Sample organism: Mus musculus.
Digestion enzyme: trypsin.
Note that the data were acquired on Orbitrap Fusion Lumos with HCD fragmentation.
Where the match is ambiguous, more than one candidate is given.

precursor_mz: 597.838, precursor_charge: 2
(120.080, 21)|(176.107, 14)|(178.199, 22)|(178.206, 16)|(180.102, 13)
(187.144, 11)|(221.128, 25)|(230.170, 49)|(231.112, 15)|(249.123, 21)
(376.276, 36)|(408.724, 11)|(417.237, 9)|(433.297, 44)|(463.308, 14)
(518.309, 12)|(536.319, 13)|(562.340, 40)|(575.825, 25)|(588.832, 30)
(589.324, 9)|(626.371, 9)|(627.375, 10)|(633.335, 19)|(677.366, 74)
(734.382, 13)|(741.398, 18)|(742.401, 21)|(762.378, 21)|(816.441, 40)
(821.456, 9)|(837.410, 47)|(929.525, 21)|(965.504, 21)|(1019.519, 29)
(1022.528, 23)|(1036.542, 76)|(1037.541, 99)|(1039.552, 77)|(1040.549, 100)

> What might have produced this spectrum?
FTLRDEGK[TMT6plex], 0.99

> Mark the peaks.
- imm. F, 120.080
- a2, 221.128
- whole tag, 230.170
- b2-H2O, 231.112
- b2, 249.123
- y1, 376.276
- y5-NH3++, 408.724
- y5++, 417.237
- y2, 433.297
- b4, 518.309
- y3, 562.340
- prec-H2O++, 588.832
- prec-NH3++, 589.324
- b5, 633.335
- y4, 677.366
- a6, 734.382
- b6, 762.378
- y5-NH3, 816.441
- y6-NH3, 929.525

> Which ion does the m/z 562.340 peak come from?
The peak at m/z 562.340 is assigned to y3, which represents the last 3 residues (EGK), charge 1+.